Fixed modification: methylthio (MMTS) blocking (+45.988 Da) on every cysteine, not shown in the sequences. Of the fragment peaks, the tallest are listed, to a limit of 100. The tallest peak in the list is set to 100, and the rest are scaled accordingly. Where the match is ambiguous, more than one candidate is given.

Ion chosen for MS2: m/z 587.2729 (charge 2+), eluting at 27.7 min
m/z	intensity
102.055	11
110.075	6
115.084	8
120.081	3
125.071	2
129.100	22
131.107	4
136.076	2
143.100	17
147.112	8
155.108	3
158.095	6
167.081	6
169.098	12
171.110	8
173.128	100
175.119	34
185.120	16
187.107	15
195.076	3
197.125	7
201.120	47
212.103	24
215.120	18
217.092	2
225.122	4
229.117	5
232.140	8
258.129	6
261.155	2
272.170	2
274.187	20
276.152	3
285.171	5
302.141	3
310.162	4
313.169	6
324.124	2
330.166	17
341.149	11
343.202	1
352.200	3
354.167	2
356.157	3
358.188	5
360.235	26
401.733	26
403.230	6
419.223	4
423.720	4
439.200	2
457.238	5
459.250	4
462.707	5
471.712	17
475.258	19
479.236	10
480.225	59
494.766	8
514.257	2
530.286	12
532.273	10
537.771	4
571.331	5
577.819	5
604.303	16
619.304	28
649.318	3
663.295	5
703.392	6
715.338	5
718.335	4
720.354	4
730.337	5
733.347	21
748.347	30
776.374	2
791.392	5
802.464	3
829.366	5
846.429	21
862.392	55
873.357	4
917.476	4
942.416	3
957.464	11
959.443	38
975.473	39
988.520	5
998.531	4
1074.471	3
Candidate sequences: {"VDPNESEEVR": "very strong, 99%"}
Formula: C47H76N14O21; Error: +0.3 ppm; Intensity explained: 33%; Bond coverage: 9 of 9; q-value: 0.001; Protein: Calpain small subunit (O42134); Organism: Gallus gallus; Termini: one end was not made by the enzyme
Annotation: 175.12 -> y1, 274.19 -> y2, 403.23 -> y3, 532.27 -> y4, 619.30 -> y5, 748.35 -> y6, 862.39 -> y7, 959.44 -> y8, 480.23 -> y8^2, 1074.47 -> y9, 158.10 -> y1-17, 514.26 -> y4-18, 730.34 -> y6-18, 942.42 -> y8-17, 471.71 -> y8-17^2, 187.11 -> a2, 102.06 -> Imm-E

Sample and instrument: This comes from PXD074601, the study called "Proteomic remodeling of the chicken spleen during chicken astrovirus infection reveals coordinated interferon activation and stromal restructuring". Sample organism: Gallus gallus. The sample was digested using trypsin. The instrument in this experiment was Q Exactive.